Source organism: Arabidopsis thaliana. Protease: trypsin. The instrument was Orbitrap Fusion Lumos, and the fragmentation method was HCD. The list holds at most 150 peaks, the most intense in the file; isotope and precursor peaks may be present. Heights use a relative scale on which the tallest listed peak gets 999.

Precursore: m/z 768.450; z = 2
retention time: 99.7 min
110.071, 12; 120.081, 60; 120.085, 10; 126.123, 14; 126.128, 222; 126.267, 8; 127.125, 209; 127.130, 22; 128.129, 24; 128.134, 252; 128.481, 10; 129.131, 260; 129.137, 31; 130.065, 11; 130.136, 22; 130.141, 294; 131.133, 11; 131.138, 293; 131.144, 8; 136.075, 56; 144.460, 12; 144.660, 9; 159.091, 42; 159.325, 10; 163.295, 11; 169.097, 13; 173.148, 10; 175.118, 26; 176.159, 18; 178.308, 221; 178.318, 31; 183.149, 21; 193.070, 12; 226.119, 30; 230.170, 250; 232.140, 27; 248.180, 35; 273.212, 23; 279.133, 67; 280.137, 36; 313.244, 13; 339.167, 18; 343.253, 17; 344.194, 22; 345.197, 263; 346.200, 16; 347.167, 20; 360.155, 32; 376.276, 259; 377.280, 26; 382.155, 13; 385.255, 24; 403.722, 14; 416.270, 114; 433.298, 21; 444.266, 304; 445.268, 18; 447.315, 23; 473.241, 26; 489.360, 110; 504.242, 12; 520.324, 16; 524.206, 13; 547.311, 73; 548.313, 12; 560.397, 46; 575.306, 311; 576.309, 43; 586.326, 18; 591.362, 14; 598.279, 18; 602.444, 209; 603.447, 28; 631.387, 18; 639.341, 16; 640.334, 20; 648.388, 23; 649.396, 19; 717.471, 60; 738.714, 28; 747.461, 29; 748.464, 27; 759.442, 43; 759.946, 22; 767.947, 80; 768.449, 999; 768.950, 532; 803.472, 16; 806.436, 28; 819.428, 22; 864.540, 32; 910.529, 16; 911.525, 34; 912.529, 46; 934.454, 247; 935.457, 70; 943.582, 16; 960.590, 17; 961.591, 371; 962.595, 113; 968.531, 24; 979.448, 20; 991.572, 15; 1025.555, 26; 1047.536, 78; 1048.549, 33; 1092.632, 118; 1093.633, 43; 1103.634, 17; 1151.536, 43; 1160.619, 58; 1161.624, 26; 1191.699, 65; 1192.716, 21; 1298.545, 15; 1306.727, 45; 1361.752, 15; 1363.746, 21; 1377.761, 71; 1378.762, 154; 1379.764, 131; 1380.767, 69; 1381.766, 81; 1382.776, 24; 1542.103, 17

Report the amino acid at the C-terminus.
Lysine (K)

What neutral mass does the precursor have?
Applying (m/z − 1.00728) × 2 yields 1534.885 Da.

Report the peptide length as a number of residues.
9 amino acid residues.

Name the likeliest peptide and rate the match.
[TMT6plex]-DVMPFDLLK[TMT6plex] [secure]

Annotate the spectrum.
* 768.449 = p^2
* 768.950 = p^2+i
* 961.591 = y6
* 575.306 = b3
* 444.266 = b2
* 130.141 = tag reporter
* 131.138 = tag reporter
* 345.197 = b1
* 129.131 = tag reporter
* 376.276 = y1
* 128.134 = tag reporter
* 230.170 = whole tag
* 934.454 = b6
* 126.128 = tag reporter
* 127.125 = tag reporter
* 602.444 = y3
* 1092.632 = y7
* 416.270 = a2
* 962.595 = y6+i
* 489.360 = y2
* 1047.536 = b7
* 547.311 = a3
* 935.457 = b6+i
* 1191.699 = y8
* 120.081 = imm. F
* 717.471 = y4
* 1160.619 = b8
* 1093.633 = y7+i
* 576.309 = b3+i
* 759.442 = p-H2O^2
* 864.540 = y5
* 360.155 = internal PFD
* 129.137 = tag reporter
* 603.447 = y3+i
* 473.241 = internal PFDL
* 377.280 = y1+i
* 1161.624 = b8+i
* 128.129 = tag reporter
* 759.946 = p-H2O^2+i
* 127.130 = tag reporter
* 819.428 = b5
* 130.136 = tag reporter
* 445.268 = b2+i
* 586.326 = internal PFDLL
* 346.200 = b1+i
* 943.582 = y6-H2O
* 126.123 = tag reporter
* 548.313 = a3+i
* 131.133 = tag reporter
* 131.144 = tag reporter

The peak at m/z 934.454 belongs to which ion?
The signal at m/z 934.454 corresponds to b6, namely the first 6 residues (DVMPFD), charge 1+.

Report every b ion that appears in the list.
b1, b2, b3, b5, b6, b7 and b8.

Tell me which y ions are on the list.
y1, y2, y3, y4, y5, y6, y7 and y8.